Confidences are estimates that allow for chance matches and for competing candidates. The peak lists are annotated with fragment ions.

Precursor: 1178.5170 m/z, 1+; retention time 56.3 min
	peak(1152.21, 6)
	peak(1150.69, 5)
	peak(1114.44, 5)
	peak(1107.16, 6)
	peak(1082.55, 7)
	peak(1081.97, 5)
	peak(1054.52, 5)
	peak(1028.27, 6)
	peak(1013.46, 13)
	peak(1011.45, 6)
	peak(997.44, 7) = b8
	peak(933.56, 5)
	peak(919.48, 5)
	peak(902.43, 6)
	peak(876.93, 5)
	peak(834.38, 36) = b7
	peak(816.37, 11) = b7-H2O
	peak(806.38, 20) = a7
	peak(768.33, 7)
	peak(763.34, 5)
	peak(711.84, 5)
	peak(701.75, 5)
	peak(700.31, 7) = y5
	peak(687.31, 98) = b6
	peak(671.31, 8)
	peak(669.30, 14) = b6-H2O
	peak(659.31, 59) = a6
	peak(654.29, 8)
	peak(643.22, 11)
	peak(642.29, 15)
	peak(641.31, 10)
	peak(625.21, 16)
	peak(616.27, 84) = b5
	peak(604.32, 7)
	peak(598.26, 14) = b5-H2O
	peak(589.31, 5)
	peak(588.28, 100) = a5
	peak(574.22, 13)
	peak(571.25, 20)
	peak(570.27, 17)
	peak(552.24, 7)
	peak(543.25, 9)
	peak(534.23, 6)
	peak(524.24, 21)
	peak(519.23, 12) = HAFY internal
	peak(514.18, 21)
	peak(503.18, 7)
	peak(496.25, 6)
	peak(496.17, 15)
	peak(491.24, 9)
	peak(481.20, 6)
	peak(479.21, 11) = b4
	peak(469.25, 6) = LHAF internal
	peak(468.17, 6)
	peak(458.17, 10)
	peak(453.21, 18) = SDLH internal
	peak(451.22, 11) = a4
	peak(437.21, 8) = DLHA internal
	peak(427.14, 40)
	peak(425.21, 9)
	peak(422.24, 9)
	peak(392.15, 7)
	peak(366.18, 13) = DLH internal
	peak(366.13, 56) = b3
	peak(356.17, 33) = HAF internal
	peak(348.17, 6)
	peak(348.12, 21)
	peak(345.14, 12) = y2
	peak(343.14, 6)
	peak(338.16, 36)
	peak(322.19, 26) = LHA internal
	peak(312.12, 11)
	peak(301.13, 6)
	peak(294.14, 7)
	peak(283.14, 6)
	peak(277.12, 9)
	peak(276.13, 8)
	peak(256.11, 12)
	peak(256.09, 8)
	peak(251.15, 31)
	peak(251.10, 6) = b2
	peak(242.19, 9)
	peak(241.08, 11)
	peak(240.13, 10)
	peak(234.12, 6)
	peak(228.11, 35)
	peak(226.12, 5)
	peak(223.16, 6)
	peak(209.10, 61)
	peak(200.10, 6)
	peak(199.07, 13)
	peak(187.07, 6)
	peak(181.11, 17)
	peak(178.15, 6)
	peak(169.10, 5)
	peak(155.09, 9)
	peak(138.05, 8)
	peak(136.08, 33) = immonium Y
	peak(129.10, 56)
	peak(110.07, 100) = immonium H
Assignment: YSDLHAFYY
Probability: 99%
Modified residues: none
Calculated mass: 1177.5080 Da
Precursor mass error: +1.4 ppm
Intensity explained: 48%
Bond coverage: 7 of 8
Protein: Glycoprotein endo-alpha-1,2-mannosidase-like protein (MANEAL, Q5VSG8)
Location: 102-110
Species: Homo sapiens
Stretches of unproven order: Y1-S2

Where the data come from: Sample: Homo sapiens. Sample details: strain: C8166; material: T cell line cells; treatment: uninfected; extract: HLA class I-bound peptides (W6/32 immunoprecipitation). Note that the peptides were measured with no protease digestion. The data come from Orbitrap Fusion Lumos.